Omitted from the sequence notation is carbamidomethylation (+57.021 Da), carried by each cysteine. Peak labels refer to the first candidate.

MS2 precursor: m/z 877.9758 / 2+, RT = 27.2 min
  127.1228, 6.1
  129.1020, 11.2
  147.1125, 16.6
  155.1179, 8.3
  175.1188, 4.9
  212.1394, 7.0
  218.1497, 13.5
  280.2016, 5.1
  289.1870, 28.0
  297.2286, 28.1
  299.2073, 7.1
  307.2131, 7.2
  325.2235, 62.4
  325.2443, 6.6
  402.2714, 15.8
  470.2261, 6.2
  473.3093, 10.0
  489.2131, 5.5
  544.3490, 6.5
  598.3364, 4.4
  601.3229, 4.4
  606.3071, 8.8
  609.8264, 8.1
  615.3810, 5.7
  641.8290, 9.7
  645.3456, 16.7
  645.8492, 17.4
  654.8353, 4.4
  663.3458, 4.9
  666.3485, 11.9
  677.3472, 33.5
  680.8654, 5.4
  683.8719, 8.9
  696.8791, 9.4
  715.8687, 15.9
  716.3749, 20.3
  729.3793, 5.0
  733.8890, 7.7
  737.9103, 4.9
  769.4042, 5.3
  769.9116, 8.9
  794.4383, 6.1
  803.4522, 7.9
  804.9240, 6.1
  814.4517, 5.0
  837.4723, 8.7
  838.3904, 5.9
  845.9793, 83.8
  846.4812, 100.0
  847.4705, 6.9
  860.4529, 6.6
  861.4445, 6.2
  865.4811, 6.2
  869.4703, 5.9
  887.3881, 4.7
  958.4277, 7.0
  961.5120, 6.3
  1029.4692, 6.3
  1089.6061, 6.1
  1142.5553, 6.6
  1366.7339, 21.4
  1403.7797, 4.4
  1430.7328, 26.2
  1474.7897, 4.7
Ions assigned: a1 127.1228, y1-H2O 129.1020, y1 147.1125, b1 155.1179, b2 212.1394, y2 218.1497, y3 289.1870, a3 297.2286, b3-H2O 307.2131, b3 325.2235, y4 402.2714, int PEDK 470.2261, y5 473.3093, y6 544.3490, b11++ 606.3071, y7 615.3810, b12++ 641.8290, b6 666.3485, b13++ 677.3472, y14-CH4SO++ 683.8719, y14++ 715.8687, y14++ isotope 716.3749, b14++ 733.8890, b15++ 769.4042, b15++ isotope 769.9116, b7 794.4383, b16++ 804.9240, precursor-CH4SO++ 845.9793, precursor-CH4SO++ isotope 846.4812, b8-H2O 847.4705, b8 865.4811, precursor-NH3++ 869.4703, y10 961.5120, y11 1089.6061, y14-CH4SO 1366.7339, y14 1430.7328
Rank 1: [Delta:H(2)C(2)]-KGIPEDKAM[Oxidation]QAAAIAAK
How sure: good
Could also be: n/a
Modified residues: an acetaldehyde adduct on the N-terminus and oxidation on M9; Theoretical neutral mass: 1753.9397 Da; Precursor error: -1.5 ppm; Explained intensity: 77%; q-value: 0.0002; Measured neutral mass: 1753.937 Da; Residues the ladder does not order: P4-D6, M9-Q10

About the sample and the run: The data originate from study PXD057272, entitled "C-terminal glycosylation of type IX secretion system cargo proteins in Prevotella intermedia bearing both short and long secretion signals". The sample was prepared from Prevotella intermedia ATCC 25611 = DSM 20706. Enzyme used for proteolysis: trypsin. Note that the instrument was Orbitrap Fusion Lumos.